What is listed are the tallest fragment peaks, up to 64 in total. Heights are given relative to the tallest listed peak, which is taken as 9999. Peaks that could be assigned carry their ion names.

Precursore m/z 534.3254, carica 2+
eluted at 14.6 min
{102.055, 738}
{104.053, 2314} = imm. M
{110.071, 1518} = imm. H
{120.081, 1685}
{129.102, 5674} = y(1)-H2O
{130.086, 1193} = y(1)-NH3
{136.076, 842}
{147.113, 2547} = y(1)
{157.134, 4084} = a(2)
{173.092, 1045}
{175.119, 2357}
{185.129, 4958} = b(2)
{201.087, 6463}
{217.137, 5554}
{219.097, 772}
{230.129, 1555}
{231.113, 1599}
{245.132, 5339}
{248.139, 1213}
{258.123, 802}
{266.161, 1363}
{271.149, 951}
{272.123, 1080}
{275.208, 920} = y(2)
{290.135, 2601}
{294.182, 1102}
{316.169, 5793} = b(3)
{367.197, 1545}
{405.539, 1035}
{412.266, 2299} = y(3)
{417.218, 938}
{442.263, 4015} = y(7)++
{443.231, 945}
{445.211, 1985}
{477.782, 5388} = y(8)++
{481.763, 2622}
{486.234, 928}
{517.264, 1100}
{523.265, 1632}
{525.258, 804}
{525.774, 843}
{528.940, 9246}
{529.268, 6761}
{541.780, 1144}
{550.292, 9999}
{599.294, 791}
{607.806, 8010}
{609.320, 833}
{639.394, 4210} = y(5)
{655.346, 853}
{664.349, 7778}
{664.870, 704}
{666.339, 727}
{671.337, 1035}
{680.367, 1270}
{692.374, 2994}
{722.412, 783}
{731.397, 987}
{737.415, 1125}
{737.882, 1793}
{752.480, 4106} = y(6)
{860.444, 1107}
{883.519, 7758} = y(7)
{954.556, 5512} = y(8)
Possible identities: {"IAMINIHKK": 0.99}
Mods: none
Error: +3.9 ppm
Intensity explained: 36%
From protein: DNA polymerase I (polA, F0RC33)
Protein positions: 876-884
Protein's organism: Cellulophaga lytica
Residues the ladder does not order: N5-I6

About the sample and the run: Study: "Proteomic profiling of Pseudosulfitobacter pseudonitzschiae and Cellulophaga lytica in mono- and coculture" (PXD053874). Species listed for the study: Cellulophaga lytica and Pseudosulfitobacter pseudonitzschiae. Sample conditions: material: cells from agar colonies; medium: RMAR agar (1.2% agar). The protease used was trypsin. For these measurements the instrument was Orbitrap Exploris 480 and fragmentation was done by HCD.